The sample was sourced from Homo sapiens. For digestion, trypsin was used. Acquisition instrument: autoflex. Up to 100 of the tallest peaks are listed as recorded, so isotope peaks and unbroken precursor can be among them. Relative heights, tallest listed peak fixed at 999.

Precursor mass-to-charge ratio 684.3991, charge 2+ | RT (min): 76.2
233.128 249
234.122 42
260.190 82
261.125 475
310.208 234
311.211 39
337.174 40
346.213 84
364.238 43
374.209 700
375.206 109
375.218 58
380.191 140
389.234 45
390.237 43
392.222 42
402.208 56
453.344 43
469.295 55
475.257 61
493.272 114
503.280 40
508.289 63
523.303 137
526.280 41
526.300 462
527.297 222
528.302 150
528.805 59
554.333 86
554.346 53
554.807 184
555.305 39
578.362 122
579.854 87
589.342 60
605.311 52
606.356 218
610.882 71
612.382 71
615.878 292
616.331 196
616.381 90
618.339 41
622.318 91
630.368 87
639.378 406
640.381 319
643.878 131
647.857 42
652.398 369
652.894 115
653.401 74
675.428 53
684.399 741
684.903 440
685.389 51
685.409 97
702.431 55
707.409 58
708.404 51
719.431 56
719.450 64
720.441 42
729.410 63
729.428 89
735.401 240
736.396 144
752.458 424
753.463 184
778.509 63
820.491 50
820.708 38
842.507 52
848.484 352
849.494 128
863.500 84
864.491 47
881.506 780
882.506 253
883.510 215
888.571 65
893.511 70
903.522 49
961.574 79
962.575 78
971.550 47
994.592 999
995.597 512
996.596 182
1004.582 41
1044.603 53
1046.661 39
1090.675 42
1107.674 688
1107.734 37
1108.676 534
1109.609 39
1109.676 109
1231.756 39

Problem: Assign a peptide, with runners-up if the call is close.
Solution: M[+15.9949]LLLEILHEIK
Reliability: very strong, 99%

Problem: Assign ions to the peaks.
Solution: {"233.128": "a2", "261.125": "b2", "346.213": "a3", "374.209": "b3", "380.191": "int(LHE)", "389.234": "y3", "493.272": "int(EILH)", "508.289": "y4-H2O", "526.300": "y4", "554.346": "y9^2", "554.807": "b9^2", "555.305": "b9^2 13C", "610.882": "y10^2", "616.331": "b5", "639.378": "y5", "640.381": "y5 13C", "652.398": "prec-CH4SO^2", "652.894": "prec-CH4SO^2 13C", "653.401": "prec-CH4SO^2 13C2", "684.399": "prec^2", "684.903": "prec^2 13C", "685.409": "prec^2 13C2", "729.428": "b6", "752.458": "y6", "753.463": "y6 13C", "778.509": "b7-CH4SO", "842.507": "b7", "863.500": "y7-H2O", "864.491": "y7-NH3", "881.506": "y7", "882.506": "y7 13C", "883.510": "y7 13C2", "994.592": "y8", "995.597": "y8 13C", "996.596": "y8 13C2", "1044.603": "b9-CH4SO", "1107.674": "y9", "1108.676": "y9 13C", "1109.676": "y9 13C2"}

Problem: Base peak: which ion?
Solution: m/z 994.592 is identified as y8, representing the last 8 residues (LEILHEIK), charge 1+.

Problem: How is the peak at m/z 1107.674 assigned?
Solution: m/z 1107.674 is due to y9, that is, the last 9 residues (LLEILHEIK), charge 1+.

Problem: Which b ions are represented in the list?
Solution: b2, b3, b5, b6, b7 and b9.

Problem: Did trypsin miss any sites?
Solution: Missed sites: 0.